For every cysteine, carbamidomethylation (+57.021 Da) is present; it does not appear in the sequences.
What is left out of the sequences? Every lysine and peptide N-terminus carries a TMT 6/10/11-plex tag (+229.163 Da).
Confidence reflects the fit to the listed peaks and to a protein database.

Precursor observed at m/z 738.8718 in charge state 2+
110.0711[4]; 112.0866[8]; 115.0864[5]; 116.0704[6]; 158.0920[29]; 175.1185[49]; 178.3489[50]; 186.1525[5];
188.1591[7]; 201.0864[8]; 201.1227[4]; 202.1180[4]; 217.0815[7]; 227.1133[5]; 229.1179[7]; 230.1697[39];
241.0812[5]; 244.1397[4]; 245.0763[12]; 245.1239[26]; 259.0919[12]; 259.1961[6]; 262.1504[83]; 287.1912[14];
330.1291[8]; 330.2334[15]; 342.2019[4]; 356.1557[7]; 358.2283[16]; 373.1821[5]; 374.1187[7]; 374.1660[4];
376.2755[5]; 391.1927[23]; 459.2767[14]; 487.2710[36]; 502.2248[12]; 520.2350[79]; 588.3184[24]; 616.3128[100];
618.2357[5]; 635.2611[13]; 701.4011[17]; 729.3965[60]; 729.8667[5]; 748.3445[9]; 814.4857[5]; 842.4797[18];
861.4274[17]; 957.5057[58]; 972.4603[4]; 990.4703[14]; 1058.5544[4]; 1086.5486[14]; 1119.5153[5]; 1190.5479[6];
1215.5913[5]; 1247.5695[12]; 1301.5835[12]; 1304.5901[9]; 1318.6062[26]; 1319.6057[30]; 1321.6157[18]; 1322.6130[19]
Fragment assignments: 175.12 = y1 | 262.15 = y2 | 391.19 = y3 | 520.24 = y4 | 635.26 = y5 | 748.34 = y6 | 861.43 = y7 | 990.47 = y8 | 1119.52 = y9 | 1190.55 = y10 | 287.19 = b1 | 358.23 = b2 | 487.27 = b3 | 616.31 = b4 | 729.40 = b5 | 842.48 = b6 | 957.51 = b7 | 1086.55 = b8 | 1215.59 = b9 | 158.09 = y1-NH3 | 244.14 = y2-H2O | 245.12 = y2-NH3 | 373.18 = y3-H2O | 374.17 = y3-NH3 | 502.22 = y4-H2O | 618.24 = y5-NH3 | 972.46 = y8-H2O | 259.20 = a1 | 330.23 = a2 | 459.28 = a3 | 588.32 = a4 | 701.40 = a5 | 814.49 = a6 | 1058.55 = a8 | 729.87 = precursor-H2O(2+) | 201.09 = int AE | 201.12 = int LD-CO | 217.08 = int ES | 229.12 = int LD | 241.08 = int EE-H2O | 245.08 = int DE | 259.09 = int EE | 330.13 = int AEE | 342.20 = int LLD | 374.12 = int DEE | 112.09 = R-NH3 immonium | 230.17 = whole tag
Peptide call: GAEELLDEESR (prob. 99%)
Matched intensity: 80%
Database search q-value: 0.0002
Precursor neutral mass: 1475.729 Da
Order not shown by the fragments: none

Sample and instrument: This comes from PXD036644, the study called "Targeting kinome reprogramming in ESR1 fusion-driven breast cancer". The study's record names Homo sapiens and Mus musculus. Recorded for this sample: material: patient-derived xenograft tumor; clinical group: ER-positive breast cancer; fraction: 04. The peptides come from proteins digested with trypsin. The measurements used LTQ Orbitrap as the mass spectrometer and HCD for fragmentation.